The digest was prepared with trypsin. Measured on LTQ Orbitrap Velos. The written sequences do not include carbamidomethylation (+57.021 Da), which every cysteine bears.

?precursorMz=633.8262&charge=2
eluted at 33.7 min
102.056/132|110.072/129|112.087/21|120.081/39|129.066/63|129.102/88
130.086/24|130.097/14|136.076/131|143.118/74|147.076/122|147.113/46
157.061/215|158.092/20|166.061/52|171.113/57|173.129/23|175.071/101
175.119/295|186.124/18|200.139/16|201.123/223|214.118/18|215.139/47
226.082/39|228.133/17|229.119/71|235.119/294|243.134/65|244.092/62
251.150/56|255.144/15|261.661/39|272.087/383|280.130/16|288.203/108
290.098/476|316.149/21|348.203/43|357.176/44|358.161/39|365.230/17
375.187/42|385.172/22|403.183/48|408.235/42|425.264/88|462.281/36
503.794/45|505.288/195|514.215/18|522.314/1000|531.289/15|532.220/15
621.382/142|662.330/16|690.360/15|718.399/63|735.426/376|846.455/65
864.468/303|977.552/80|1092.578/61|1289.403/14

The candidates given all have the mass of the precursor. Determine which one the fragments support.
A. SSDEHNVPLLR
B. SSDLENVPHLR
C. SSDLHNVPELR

Selected: B, SSDLENVPHLR. Ion matches (b and y): 6 for A, 13 for B and 8 for C.

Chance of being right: 99%
Labelled peaks:
- y1, 175.119
- y2, 288.203
- y3, 425.264
- y4, 522.314
- y5, 621.382
- y6, 735.426
- y7, 864.468
- y8, 977.552
- y9, 1092.578
- b2, 175.071
- b3, 290.098
- b4, 403.183
- b5, 532.220
- y1-NH3, 158.092
- y3-NH3, 408.235
- y4-NH3, 505.288
- y6-NH3, 718.399
- y7-H2O, 846.455
- b2-H2O, 157.061
- b3-H2O, 272.087
- b4-H2O, 385.172
- b5-H2O, 514.215
- a2, 147.076
- a4, 375.187
- int. NV-CO, 186.124
- int. DL-CO, 201.123
- int. NV, 214.118
- int. LE-CO, 215.139
- int. EN-H2O, 226.082
- int. DL, 229.119
- int. PH, 235.119
- int. LE, 243.134
- int. EN, 244.092
- int. HL, 251.150
- int. SDL, 316.149
- int. PHL, 348.203
- int. LEN, 357.176
- int. DLE, 358.161
- imm E, 102.056
- imm H, 110.072
- imm R-NH3, 112.087